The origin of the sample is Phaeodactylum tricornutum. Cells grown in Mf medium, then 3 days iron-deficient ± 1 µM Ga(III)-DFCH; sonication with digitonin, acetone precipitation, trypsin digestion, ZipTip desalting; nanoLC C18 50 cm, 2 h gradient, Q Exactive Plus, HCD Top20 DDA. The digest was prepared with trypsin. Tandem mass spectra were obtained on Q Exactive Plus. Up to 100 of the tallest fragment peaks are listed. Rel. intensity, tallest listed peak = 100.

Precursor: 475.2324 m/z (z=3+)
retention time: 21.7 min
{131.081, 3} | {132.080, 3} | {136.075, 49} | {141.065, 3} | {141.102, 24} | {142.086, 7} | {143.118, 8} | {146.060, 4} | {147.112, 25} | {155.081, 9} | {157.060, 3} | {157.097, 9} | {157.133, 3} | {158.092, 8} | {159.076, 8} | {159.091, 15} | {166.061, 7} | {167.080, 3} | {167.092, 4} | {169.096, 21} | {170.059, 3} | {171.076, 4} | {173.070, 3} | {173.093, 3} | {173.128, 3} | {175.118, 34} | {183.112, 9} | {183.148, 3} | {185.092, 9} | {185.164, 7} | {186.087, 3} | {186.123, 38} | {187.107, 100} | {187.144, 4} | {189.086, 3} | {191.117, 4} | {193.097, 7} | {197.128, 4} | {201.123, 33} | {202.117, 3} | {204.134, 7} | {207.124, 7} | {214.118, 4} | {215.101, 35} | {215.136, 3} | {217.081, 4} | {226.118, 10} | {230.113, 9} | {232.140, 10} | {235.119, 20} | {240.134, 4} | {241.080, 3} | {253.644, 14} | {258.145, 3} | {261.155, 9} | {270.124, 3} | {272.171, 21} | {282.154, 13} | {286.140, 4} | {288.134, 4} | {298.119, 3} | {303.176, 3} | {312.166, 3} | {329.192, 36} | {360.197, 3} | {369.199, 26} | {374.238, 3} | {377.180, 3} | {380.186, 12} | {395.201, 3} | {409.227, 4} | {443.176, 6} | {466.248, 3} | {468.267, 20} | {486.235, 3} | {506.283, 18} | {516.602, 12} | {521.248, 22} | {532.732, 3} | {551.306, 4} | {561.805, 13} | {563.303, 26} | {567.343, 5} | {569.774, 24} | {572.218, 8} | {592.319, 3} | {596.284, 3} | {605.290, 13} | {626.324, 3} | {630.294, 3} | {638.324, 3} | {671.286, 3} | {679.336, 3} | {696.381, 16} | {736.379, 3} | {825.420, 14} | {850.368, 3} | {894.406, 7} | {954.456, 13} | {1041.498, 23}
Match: DVAPSEEEVVH(cam)R [75%]; alternatively something else [25%]
Annotation: 158.09 [y1-NH3]; 175.12 [y1]; 187.11 [a2]; 215.10 [b2]; 258.15 [a3]; 286.14 [b3]; 369.20 [y2]; 380.19 [y9+++]; 443.18 [internal-PSEE]; 468.27 [y3]; 521.25 [y8++]; 567.34 [y4]; 569.77 [y9++]; 572.22 [internal-PSEEE]; 596.28 [y10-H2O++]; 605.29 [y10++]; 671.29 [internal-PSEEEV]; 696.38 [y5]; 825.42 [y6]; 954.46 [y7]; 1041.50 [y8]